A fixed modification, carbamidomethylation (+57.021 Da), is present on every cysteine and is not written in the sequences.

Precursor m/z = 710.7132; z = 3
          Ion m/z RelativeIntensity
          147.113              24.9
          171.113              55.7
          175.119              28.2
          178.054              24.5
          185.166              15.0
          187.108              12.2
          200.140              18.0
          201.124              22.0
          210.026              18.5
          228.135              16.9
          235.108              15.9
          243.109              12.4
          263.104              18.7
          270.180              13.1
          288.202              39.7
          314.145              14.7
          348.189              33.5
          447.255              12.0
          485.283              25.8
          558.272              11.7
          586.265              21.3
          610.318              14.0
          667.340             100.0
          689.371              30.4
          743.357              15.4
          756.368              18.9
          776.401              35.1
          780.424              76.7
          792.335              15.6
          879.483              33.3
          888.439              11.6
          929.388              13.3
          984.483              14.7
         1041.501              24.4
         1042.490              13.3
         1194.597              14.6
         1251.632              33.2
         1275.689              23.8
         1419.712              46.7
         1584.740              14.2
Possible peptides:
1. VAVYDAHVEGPLVIGYVNSK - 99%
Mods: none
Elemental formula: C98H152N24O29
Calculated monoisotopic mass: 2129.1157 Da
Cleavages seen: 13 of 19
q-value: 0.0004
Protein: mRNA export factor MEX67 (MEX67, Q99257)
Position in protein: 48-67
Organism: Saccharomyces cerevisiae
Neutral mass: 2129.118 Da
Residues whose order the peaks leave open: V1-A2, Y4-H7, P11-L12, N18-S19
Fragment matches: y1 (147.113) | y3 (348.189) | y4 (447.255) | y5 (610.318) | y6 (667.340) | y7 (780.424) | y8 (879.483) | y12 (1275.689) | b2 (171.113) | b3 (270.180) | b7 (756.368) | b9 (984.483) | b10 (1041.501) | b12 (1251.632)

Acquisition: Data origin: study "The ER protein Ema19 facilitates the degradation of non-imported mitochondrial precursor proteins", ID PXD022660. Species listed for the study: Chlamydomonas reinhardtii and Saccharomyces cerevisiae. The sample: material: cell lysate; medium: full medium with 2% glucose; extract: GFP-Trap co-immunoprecipitation, on-bead tryptic digest. Proteolytic enzyme: trypsin. Acquisition instrument: Q Exactive HF. Fragment peaks have been charge-reduced to 1+ wherever their charge could be determined.